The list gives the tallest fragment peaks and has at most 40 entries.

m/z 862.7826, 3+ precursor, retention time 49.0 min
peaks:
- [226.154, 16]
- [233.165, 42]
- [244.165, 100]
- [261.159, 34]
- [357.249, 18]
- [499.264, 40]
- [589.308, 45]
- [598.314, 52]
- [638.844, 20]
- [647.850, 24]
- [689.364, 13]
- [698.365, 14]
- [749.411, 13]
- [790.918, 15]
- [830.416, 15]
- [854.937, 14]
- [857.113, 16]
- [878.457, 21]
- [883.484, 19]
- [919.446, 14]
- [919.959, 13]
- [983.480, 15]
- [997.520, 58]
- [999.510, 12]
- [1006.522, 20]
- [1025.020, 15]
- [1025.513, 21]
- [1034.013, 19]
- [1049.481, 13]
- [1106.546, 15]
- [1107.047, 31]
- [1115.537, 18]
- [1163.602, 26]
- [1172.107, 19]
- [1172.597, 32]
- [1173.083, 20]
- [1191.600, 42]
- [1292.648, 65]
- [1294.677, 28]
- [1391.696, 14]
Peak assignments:
244.165 → y2 +PK
357.249 → y3 +L
749.411 → y6 +QTY
878.457 → y7 +E
1006.522 → y8 +Q
1191.600 → y10 +GQ
1292.648 → y11 +T
1391.696 → y12 +V
1107.047 → y19^2
1163.602 → y20^2 +L
261.159 → b2 +IF
883.484 → b7
997.520 → b8 +N
499.264 → b8^2
598.314 → b10^2 +PT
1294.677 → b11 +V
647.850 → b11^2
698.365 → b12^2 +T
790.918 → b14^2 +GQ
854.937 → b15^2 +Q
919.446 → b16^2 +E
983.480 → b17^2 +Q
1034.013 → b18^2 +T
1115.537 → b19^2 +Y
1172.107 → b20^2 +L
226.154 → y2-H2O
589.308 → b10-H2O^2
638.844 → b11-H2O^2
689.364 → b12-H2O^2
1025.020 → b18-H2O^2
1025.513 → b18-NH3^2
1106.546 → b19-H2O^2
233.165 → a2
857.113 → prec-NH3^3
Match: IFLSERHNPTVTGQQEQTYLPK
ID confidence: 99%
Modifications: none | Molecular formula: C115H180N32O36 | Error: +0.8 ppm | Bonds covered: 14 of 21 | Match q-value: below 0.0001 | From protein: La-related protein 4 (Larp4, Q8BWW4) | Location: 402-423 | Neutral mass: 2585.326 Da | Order not fixed by the main ion series: I1-F2, S4-H7, P9-T10, G13-Q14, P21-K22

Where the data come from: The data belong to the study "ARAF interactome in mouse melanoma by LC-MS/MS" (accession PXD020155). The material is from Mus musculus. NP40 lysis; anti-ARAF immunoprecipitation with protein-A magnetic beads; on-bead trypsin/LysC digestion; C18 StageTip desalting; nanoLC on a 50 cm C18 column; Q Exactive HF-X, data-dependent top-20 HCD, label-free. Conditions of this sample: strain: NRAS-mutated mouse melanoma cells; material: cultured melanoma cells; medium: HAM F-12 with 10% fetal bovine serum; extract: anti-ARAF immunoprecipitation, on-bead tryptic digest. Peptides were produced with trypsin as the protease. Instrument: Q Exactive HF-X; fragmentation: HCD.